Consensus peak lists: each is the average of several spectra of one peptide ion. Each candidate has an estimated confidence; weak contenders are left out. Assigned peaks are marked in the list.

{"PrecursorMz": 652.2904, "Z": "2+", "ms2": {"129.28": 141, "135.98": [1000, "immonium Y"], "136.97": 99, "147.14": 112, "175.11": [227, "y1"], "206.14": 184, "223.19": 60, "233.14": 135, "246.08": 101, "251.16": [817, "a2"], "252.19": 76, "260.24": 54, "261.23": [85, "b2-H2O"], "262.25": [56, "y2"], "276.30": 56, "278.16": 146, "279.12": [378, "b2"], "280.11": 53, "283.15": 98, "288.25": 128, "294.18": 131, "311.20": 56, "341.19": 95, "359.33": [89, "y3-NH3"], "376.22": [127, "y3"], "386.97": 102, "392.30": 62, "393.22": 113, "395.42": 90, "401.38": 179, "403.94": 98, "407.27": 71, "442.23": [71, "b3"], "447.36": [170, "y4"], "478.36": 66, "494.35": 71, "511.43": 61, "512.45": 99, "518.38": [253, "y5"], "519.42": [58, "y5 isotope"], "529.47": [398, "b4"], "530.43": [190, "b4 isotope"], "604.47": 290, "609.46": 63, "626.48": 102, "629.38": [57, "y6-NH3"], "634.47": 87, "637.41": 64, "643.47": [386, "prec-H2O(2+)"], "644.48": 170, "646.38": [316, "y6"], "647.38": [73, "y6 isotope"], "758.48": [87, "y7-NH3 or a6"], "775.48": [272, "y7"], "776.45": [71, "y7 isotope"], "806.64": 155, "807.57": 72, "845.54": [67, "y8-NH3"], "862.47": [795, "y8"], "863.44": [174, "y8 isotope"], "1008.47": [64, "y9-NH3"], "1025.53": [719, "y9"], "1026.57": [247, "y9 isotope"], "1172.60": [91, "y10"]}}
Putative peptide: MFYSEQAANSR
Confidence: near certain
Mods: none; Formula: C55H82N16O19S; Theoretical neutral mass: 1302.5663 Da; Share of listed intensity explained: 66%

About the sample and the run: Taxonomy: Zea mays. The spectra were recorded with HCD fragmentation. Expect fragment mass errors of up to 0.5 m/z.